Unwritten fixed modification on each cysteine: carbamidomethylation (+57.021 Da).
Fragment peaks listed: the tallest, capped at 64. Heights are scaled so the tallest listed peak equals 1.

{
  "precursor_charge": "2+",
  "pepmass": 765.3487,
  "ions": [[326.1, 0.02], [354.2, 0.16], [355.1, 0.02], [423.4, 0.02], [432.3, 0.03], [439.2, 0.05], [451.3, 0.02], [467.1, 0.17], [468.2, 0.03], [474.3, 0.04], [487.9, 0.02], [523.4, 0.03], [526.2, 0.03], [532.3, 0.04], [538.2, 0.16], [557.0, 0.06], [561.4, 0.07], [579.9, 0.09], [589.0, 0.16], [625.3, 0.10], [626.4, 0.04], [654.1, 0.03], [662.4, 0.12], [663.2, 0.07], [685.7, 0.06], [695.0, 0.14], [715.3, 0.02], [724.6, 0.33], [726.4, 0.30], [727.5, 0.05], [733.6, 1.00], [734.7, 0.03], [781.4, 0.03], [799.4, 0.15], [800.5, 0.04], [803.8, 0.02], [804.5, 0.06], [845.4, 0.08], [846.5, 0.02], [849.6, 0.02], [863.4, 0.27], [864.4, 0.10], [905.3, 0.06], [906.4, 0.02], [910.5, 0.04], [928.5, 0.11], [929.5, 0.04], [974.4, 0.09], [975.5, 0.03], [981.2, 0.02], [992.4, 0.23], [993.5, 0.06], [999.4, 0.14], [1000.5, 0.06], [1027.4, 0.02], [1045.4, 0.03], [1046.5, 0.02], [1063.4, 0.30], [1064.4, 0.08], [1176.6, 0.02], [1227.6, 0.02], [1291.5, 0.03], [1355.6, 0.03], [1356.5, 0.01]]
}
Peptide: [Formyl]-LPDIAEHTSSM[Oxidation]ER - good, 90%
Modifications: formylation on the N-terminus and oxidation on M11
Elemental formula: C62H100N18O25S
Theoretical neutral mass: 1528.6828 Da
Error: +0.0 ppm
Intensity explained: 51%
Protein match: Ribonuclease R (rnr, O32231)
Position in protein: 593-605
Precursor neutral mass: 1528.683 Da
Order not shown by the fragments: S9-E12
Ion assignments:
y5: 625.3
y6: 726.4
y7: 863.4
y7++: 432.3
y8: 992.4
y9: 1063.4
y9++: 532.3
y10++: 589.0
y11: 1291.5
y12++: 695.0
b3: 354.2
b4: 467.1
b7: 804.5
b8: 905.3
b12: 1355.6
y9-H2O: 1045.4
y10-H2O++: 579.9
a3: 326.1
a4: 439.2
y4 or b5: 538.2
b9-H2O or y8-H2O: 974.4
b3 M+1: 355.1
b4 M+1: 468.2
y5 M+1: 626.4
y6 M+1: 727.5
y7 M+1: 864.4
b8 M+1: 906.4
y8 M+1: 993.5
y9-H2O M+1: 1046.5
y9 M+1: 1064.4
b12 M+1: 1356.5

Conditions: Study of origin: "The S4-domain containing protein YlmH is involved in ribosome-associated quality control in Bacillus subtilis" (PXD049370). The sample was taken from Bacillus subtilis subsp. subtilis str. 168. Recorded for this sample: strain: 168; material: cells; medium: LB; extract: anti-FLAG affinity pull-down, in-gel tryptic digest. Proteins were subjected to digestion with trypsin. Spectrometer: Q Exactive Plus. Fragment masses are of low resolution, good to about 0.5 m/z.